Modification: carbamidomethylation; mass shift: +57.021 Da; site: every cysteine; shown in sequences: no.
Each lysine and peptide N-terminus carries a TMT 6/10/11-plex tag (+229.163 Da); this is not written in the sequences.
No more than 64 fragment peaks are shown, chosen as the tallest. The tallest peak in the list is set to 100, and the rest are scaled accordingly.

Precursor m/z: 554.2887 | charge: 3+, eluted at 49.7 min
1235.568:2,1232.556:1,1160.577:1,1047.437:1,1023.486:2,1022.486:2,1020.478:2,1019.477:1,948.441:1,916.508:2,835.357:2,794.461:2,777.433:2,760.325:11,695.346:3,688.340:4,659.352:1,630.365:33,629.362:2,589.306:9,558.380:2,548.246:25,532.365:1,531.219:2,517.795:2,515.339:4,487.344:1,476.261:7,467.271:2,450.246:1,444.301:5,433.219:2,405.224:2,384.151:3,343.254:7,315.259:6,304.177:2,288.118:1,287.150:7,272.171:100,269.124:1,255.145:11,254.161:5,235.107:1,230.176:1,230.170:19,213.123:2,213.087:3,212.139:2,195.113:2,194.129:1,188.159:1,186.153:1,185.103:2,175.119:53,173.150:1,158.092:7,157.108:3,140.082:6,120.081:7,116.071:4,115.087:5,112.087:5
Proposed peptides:
1. LTADFREDPDPR (secure, 99%)
Mass error: +1.4 ppm
Matched intensity: 78%
Species: Homo sapiens
Precursor neutral mass: 1659.844 Da
Order not fixed by the main ion series: E7-D8, P9-D10
What each peak is:
| m/z | ion |
|---|---|
| 175.119 | y1 |
| 272.171 | y2 |
| 343.254 | b1 |
| 444.301 | b2 |
| 515.339 | b3 |
| 630.365 | b4 |
| 777.433 | b5 |
| 467.271 | b6(2+) |
| 589.306 | b8(2+) |
| 695.346 | b10(2+) |
| 157.108 | y1-H2O |
| 158.092 | y1-NH3 |
| 254.161 | y2-H2O |
| 255.145 | y2-NH3 |
| 916.508 | b6-NH3 |
| 1160.577 | b8-NH3 |
| 315.259 | a1 |
| 487.344 | a3 |
| 213.087 | int(DP) |
| 288.118 | int(TAD) |
| 304.177 | int(FR) |
| 433.219 | int(FRE) |
| 548.246 | int(DFRE) |
| 112.087 | imm(R-NH3) |
| 120.081 | imm(F) |
| 230.170 | whole tag |

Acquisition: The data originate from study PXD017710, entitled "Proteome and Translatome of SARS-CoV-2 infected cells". The biological material was derived from Homo sapiens. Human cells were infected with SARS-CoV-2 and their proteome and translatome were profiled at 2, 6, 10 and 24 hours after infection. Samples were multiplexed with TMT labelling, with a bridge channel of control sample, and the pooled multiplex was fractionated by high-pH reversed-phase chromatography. The sample: run type: fraction series; material: cells; fraction: 2. Cleaved with trypsin. Measured on Q Exactive HF (HCD).